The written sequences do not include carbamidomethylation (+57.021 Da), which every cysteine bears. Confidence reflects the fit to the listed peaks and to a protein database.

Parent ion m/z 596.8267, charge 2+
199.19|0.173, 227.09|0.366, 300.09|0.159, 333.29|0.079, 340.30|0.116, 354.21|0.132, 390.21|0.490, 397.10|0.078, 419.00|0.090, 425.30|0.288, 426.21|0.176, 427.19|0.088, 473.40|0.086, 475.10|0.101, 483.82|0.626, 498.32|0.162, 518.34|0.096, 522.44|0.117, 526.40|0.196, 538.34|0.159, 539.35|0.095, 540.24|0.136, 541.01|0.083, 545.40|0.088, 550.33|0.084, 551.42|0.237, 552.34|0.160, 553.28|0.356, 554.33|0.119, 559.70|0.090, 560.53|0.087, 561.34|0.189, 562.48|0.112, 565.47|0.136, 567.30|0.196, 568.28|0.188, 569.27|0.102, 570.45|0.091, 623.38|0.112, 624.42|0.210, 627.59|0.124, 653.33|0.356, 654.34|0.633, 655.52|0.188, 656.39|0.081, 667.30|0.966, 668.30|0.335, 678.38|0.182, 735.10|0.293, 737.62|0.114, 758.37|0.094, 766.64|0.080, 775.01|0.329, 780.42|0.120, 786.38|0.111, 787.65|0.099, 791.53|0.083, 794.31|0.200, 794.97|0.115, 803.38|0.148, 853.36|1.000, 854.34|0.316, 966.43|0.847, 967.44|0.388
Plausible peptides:
* LLLWNYGTGR - 99%
Elemental formula: C56H85N15O14
Mass error: -1.0 ppm
Source protein: Nucleoporin (TCDM_05985, V5BHP4)
Position in protein: 105-114
Taxon: Trypanosoma cruzi
Explained peaks: 853.36 (y7), 667.30 (y6), 966.43 (y8), 483.82 (y8++), 390.21 (y4), 967.44 (y8 isotope), 227.09 (b2), 553.28 (y5), 668.30 (y6 isotope), 854.34 (y7 isotope), 526.40 (b4), 199.19 (a2), 498.32 (a4), 803.38 (b6), 540.24 (y9++), 554.33 (y5 isotope), 340.30 (b3), 623.38 (b5-NH3), 786.38 (b6-NH3), 333.29 (y3)

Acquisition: This one is from Trypanosoma cruzi Dm28c. The sample: strain: Dm28c; genotype: wild type. Digestion of the proteins employed trypsin. Measured on LTQ Orbitrap XL ETD. Fragment masses are of low resolution, good to about 0.5 m/z.